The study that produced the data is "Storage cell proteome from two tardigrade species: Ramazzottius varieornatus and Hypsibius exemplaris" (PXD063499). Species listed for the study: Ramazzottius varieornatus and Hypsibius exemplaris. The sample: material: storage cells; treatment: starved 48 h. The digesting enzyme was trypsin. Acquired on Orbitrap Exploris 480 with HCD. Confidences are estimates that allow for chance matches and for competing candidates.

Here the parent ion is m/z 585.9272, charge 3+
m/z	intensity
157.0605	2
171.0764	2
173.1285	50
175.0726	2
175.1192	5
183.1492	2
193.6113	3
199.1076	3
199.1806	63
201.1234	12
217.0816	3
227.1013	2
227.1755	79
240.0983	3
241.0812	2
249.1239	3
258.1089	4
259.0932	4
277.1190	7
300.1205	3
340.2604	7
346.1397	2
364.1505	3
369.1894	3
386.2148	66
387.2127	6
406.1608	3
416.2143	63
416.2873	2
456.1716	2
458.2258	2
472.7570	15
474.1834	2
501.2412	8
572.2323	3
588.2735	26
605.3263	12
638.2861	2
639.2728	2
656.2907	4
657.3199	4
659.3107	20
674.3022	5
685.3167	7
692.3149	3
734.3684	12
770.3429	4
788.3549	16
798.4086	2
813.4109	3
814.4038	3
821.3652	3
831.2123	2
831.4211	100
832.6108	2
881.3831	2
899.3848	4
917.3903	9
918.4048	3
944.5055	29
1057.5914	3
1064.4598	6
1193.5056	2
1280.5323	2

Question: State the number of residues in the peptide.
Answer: Peptide length = 16 residues.

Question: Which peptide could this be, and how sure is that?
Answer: SLSSTSEFEEASDPNR
Conf.: 0.99
Runners-up: nothing close

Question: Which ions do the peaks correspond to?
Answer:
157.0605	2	?
171.0764	2	?
173.1285	50	a2
175.0726	2	?
175.1192	5	y1
183.1492	2	?
193.6113	3	y3++
199.1076	3	?
199.1806	63	?
201.1234	12	b2
217.0816	3	?
227.1013	2	?
227.1755	79	?
240.0983	3	?
241.0812	2	?
249.1239	3	?
258.1089	4	?
259.0932	4	?
277.1190	7	?
300.1205	3	internal SDP
340.2604	7	?
346.1397	2	internal SEF-H2O
364.1505	3	internal SEF
369.1894	3	y3-NH3
386.2148	66	y3
387.2127	6	?
406.1608	3	internal EFE
416.2143	63	?
416.2873	2	?
456.1716	2	?
458.2258	2	b5-H2O
472.7570	15	?
474.1834	2	?
501.2412	8	y4
572.2323	3	?
588.2735	26	y5
605.3263	12	?
638.2861	2	?
639.2728	2	?
656.2907	4	?
657.3199	4	?
659.3107	20	y6
674.3022	5	b7-H2O
685.3167	7	?
692.3149	3	b7
734.3684	12	?
770.3429	4	y7-H2O
788.3549	16	y7
798.4086	2	?
813.4109	3	?
814.4038	3	?
821.3652	3	b8-H2O
831.2123	2	?
831.4211	100	?
832.6108	2	?
881.3831	2	?
899.3848	4	y8-H2O
917.3903	9	y8
918.4048	3	?
944.5055	29	?
1057.5914	3	?
1064.4598	6	y9
1193.5056	2	y10
1280.5323	2	y11

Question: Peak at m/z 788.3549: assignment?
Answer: m/z 788.3549 = y7; the last 7 residues (EASDPNR), charge 1+.

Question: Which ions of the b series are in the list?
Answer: b2 and b7.

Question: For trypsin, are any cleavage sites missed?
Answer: Zero missed sites.